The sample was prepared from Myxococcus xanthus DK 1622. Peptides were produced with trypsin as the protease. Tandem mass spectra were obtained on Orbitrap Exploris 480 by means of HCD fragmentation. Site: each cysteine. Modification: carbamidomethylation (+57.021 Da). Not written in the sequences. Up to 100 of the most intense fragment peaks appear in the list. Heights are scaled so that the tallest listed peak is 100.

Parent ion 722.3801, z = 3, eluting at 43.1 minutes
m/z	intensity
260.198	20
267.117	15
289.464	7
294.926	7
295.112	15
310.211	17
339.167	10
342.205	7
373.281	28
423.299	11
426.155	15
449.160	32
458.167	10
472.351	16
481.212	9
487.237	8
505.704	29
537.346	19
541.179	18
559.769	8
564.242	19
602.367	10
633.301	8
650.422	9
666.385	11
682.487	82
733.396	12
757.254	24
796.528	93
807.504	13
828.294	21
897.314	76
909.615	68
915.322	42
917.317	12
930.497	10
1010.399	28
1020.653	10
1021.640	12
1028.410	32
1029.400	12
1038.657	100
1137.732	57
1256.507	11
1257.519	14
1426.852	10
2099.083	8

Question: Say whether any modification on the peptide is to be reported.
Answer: Yes, the peptide carries oxidation on M1.

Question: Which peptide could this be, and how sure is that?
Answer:
- M(+15.99)FMDTDASLVEINPLVILK (confidence 98%)

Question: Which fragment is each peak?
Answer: 260.20 [y2] | 267.12 [a2] | 295.11 [b2] | 310.21 [internal PLV] | 342.21 [internal LVE] | 373.28 [y3] | 423.30 [internal PLVI] | 426.16 [b3] | 472.35 [y4] | 541.18 [b4] | 682.49 [y6] | 757.25 [b6] | 796.53 [y7] | 828.29 [b7] | 897.31 [b8-H2O] | 909.62 [y8] | 915.32 [b8] | 1010.40 [b9-H2O] | 1020.65 [y9-H2O] | 1021.64 [y9-NH3] | 1028.41 [b9] | 1038.66 [y9] | 1137.73 [y10] | 1256.51 [b11] | 1257.52 [b11 isotope]